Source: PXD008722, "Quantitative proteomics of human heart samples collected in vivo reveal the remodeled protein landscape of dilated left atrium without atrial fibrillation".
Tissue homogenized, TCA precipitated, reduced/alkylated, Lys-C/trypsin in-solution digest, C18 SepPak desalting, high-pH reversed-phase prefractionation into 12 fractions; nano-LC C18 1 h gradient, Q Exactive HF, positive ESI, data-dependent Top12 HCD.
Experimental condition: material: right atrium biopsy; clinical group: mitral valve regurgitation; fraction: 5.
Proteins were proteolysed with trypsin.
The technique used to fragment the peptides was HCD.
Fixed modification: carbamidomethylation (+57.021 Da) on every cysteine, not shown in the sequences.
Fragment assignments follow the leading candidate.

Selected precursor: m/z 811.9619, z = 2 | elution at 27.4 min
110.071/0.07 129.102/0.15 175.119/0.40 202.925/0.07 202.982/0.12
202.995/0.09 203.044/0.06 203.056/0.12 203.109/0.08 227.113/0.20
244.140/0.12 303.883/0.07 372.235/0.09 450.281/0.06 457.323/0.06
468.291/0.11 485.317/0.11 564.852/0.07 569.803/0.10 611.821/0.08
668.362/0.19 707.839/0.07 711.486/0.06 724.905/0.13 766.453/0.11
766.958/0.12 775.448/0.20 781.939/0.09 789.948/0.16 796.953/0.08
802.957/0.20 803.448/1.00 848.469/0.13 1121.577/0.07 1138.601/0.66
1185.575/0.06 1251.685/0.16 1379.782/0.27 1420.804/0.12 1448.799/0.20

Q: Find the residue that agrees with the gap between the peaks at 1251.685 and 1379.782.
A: A difference of 128.097 is observed; it matches lysine (K), residue mass 128.095.

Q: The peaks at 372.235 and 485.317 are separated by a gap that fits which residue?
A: With a residue mass of 113.084, leucine or isoleucine (L/I) matches the gap of 113.082.

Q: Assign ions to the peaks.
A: 110.071 imm. H, 175.119 y1, 227.113 b2-NH3, 244.140 b2, 372.235 b3, 457.323 a4, 468.291 b4-NH3, 485.317 b4, 569.803 y9 2+, 611.821 b10 2+, 668.362 b11 2+, 724.905 b12 2+, 775.448 y6, 802.957 prec-H2O 2+, 803.448 prec-NH3 2+, 848.469 b7, 1121.577 b9, 1138.601 y9, 1251.685 y10, 1379.782 y11, 1420.804 a12, 1448.799 b12

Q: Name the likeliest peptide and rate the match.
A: SRKLPHELCTLIR
Confidence: 99%
Next best: nothing close

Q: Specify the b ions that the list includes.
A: b2, b3, b4, b7, b9, b10, b11 and b12.

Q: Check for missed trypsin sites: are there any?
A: Count: 2. Location: after R2 and K3.

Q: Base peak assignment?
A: The ion at m/z 803.448 is prec-NH3 2+, corresponding to the whole peptide after loss of ammonia.